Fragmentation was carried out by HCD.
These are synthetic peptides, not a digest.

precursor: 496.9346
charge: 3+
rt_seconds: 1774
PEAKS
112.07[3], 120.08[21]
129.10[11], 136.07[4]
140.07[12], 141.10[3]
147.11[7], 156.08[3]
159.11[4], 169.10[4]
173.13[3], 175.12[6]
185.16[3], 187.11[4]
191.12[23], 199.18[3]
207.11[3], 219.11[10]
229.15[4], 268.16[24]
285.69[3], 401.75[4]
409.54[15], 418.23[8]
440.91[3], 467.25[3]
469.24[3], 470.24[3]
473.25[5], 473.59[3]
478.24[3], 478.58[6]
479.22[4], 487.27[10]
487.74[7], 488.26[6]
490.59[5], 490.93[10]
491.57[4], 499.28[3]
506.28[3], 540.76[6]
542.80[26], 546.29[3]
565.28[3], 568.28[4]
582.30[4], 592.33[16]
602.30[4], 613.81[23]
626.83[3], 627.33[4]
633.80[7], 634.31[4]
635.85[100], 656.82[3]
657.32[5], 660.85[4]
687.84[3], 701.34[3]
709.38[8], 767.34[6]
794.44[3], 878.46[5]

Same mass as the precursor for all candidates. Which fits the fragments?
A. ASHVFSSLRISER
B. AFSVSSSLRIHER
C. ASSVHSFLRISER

AFSVSSSLRIHER, candidate B.

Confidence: 0.99
Annotation: 175.12 (y1), 499.28 (y8^2), 542.80 (y9^2), 592.33 (y10^2), 635.85 (y11^2), 709.38 (y12^2), 219.11 (b2), 626.83 (y11-H2O^2), 627.33 (y11-NH3^2), 191.12 (a2), 490.93 (precursor-H2O^3), 159.11 (int(SV-CO)), 169.10 (int(SV-H2O)), 187.11 (int(SV)), 120.08 (imm F)